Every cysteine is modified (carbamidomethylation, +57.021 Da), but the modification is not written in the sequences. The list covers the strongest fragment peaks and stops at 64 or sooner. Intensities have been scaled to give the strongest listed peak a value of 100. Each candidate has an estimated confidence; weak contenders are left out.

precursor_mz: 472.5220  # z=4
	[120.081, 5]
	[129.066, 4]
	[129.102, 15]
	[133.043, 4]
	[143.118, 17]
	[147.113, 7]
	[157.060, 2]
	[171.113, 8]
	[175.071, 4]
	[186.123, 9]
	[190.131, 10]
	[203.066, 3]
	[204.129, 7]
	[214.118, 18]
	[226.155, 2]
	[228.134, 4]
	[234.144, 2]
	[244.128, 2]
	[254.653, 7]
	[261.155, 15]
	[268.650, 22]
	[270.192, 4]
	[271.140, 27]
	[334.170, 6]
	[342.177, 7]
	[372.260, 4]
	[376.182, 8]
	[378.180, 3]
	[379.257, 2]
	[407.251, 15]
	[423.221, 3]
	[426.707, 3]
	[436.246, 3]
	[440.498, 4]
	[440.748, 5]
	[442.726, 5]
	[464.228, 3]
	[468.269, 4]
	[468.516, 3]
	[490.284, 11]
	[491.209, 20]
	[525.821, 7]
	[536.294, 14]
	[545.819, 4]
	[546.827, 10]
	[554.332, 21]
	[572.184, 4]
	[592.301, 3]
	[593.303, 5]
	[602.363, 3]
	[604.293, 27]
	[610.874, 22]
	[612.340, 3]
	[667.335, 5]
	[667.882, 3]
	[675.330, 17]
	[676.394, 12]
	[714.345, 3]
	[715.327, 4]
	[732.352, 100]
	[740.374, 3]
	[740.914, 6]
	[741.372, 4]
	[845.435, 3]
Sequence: RLHEMLGPHMLRRLK
P(correct): 99%
Chemical formula: C82H143N29O18S2
Calculated mass: 1886.0607 Da
Backbone bonds with an ion: 7 of 14
Source protein: Chromodomain-helicase-DNA-binding protein Mi-2 homolog isoform X1 (LOC113504594, A0A7E5WPT3)
Residues: 950-964
Species: Trichoplusia ni
Order not shown by the fragments: R1-L2, P8-L14
Peak labels:
m/z 147.113: y(1)
m/z 525.821: y(8)²⁺
m/z 554.332: y(9)²⁺
m/z 610.874: y(10)²⁺
m/z 676.394: y(11)²⁺
m/z 740.914: y(12)²⁺
m/z 270.192: b(2)
m/z 407.251: b(3)
m/z 204.129: b(3)²⁺
m/z 536.294: b(4)
m/z 268.650: b(4)²⁺
m/z 667.335: b(5)
m/z 334.170: b(5)²⁺
m/z 129.102: y(1)-H2O
m/z 545.819: y(9)-NH3²⁺
m/z 602.363: y(10)-NH3²⁺
m/z 667.882: y(11)-NH3²⁺
m/z 379.257: a(3)
m/z 468.269: prec-NH3⁴⁺
m/z 468.516: prec-NH3⁴⁺+i

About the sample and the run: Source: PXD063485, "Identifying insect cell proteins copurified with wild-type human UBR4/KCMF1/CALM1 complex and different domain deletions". Taxon: Trichoplusia ni. Sample details: strain: High Five cells; material: purified recombinant human UBR4/KCMF1/CALM1 complex with copurified insect proteins; extract: HisTrap affinity and size-exclusion purification. enzyme=trypsin. The spectra come from Orbitrap Exploris 480, and fragmentation was by HCD.